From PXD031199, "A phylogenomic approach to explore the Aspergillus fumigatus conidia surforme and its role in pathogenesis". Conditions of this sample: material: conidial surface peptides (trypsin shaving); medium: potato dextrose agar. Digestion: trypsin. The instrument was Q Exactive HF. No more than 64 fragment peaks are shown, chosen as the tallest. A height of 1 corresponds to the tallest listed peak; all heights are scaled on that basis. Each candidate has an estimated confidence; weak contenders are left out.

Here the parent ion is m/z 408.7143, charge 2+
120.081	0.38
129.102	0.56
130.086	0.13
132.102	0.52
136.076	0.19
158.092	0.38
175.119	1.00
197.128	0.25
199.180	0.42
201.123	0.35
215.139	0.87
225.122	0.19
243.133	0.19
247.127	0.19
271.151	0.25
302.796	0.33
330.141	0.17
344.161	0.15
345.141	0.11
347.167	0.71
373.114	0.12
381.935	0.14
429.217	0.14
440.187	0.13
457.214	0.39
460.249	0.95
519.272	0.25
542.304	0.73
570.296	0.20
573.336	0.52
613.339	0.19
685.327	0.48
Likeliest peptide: NREGLDL - 95%
PTMs: none | Chemical formula: C33H57N11O13 | Theoretical neutral mass: 815.4137 Da | Share of listed intensity explained: 26% | Bonds covered: 4 of 6 | Specificity: one end was not made by the enzyme | Order not fixed by the main ion series: N1-R2, E3-G4
Marked peaks:
120.081	0.38 ?
129.102	0.56 ?
130.086	0.13 ?
132.102	0.52 y1
136.076	0.19 ?
158.092	0.38 ?
175.119	1.00 ?
197.128	0.25 ?
199.180	0.42 ?
201.123	0.35 ?
215.139	0.87 ?
225.122	0.19 ?
243.133	0.19 ?
247.127	0.19 y2
271.151	0.25 b2
302.796	0.33 ?
330.141	0.17 ?
344.161	0.15 ?
345.141	0.11 ?
347.167	0.71 ?
373.114	0.12 ?
381.935	0.14 ?
429.217	0.14 a4
440.187	0.13 b4-NH3
457.214	0.39 b4
460.249	0.95 ?
519.272	0.25 ?
542.304	0.73 a5
570.296	0.20 b5
573.336	0.52 ?
613.339	0.19 ?
685.327	0.48 b6